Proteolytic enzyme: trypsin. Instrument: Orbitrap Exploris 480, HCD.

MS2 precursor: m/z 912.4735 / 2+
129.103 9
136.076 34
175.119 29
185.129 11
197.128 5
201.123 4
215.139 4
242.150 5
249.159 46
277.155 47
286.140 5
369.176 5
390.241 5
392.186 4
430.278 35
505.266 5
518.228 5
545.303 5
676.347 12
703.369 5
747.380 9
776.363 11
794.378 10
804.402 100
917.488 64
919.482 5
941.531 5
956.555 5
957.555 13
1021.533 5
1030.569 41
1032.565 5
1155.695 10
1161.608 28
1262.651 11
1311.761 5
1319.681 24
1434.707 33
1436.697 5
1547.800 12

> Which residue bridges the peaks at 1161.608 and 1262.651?
The gap is 101.043, which matches threonine (T), residue mass 101.048.

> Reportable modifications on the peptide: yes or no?
Modifications to report: none.

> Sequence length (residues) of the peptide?
17 residues long.

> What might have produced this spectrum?
LYLDGTMLIGAMDGVVR
Confidence: 0.99

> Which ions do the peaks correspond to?
175.119: y1 | 430.278: y4 | 545.303: y5 | 676.347: y6 | 747.380: y7 | 804.402: y8 | 917.488: y9 | 1030.569: y10 | 1161.608: y11 | 1262.651: y12 | 1319.681: y13 | 1434.707: y14 | 1547.800: y15 | 277.155: b2 | 390.241: b3 | 505.266: b4 | 794.378: b7 | 776.363: b7-H2O | 249.159: a2 | 242.150: int IGA | 286.140: int LDG | 136.076: immonium Y

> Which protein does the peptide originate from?
Beta-lactamase domain protein (Pden_2228, A1B476), residues 440 to 456.

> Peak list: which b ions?
b2, b3, b4 and b7.

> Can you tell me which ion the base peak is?
The annotation at m/z 804.402 is y8, which stands for the last 8 residues (GAMDGVVR), charge 1+.